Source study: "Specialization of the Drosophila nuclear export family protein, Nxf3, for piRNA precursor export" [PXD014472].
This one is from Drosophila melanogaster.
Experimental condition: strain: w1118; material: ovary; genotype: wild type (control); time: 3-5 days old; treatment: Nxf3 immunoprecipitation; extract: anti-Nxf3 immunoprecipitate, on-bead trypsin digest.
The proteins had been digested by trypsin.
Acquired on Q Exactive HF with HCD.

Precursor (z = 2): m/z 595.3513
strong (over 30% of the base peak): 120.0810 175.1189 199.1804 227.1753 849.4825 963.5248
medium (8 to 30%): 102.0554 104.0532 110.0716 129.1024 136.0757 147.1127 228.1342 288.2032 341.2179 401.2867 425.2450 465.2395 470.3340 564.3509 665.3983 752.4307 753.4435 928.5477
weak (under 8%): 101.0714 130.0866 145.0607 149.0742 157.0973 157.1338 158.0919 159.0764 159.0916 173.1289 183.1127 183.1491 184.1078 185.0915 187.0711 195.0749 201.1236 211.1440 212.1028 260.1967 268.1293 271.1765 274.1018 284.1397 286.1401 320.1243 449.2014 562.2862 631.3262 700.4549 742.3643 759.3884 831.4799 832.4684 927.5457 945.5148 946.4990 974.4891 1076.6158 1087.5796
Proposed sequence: LLNPSTYLIR
Certainty: confident
Elemental formula: C55H92N14O15; Calculated mass: 1188.6867 Da; Precursor mass error: +1.2 ppm; Explained intensity: 66%; Bond coverage: 9 of 9; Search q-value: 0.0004; Measured neutral mass: 1188.688 Da
Explained peaks: 136.0757 is immonium Y; 157.0973 is internal-PS-CO; 158.0919 is y1-NH3; 175.1189 is y1; 184.1078 is internal-NP-CO; 185.0915 is internal-PS; 199.1804 is a2; 212.1028 is internal-NP; 227.1753 is b2; 228.1342 is internal-LN; 268.1293 is internal-PST-H2O; 271.1765 is y2-NH3; 286.1401 is internal-PST; 288.2032 is y2; 341.2179 is b3; 401.2867 is y3; 425.2450 is y7++; 449.2014 is internal-PSTY; 562.2862 is internal-PSTYL; 564.3509 is y4; 665.3983 is y5; 752.4307 is y6; 831.4799 is y7-H2O; 849.4825 is y7; 945.5148 is y8-H2O; 946.4990 is y8-NH3; 963.5248 is y8; 1076.6158 is y9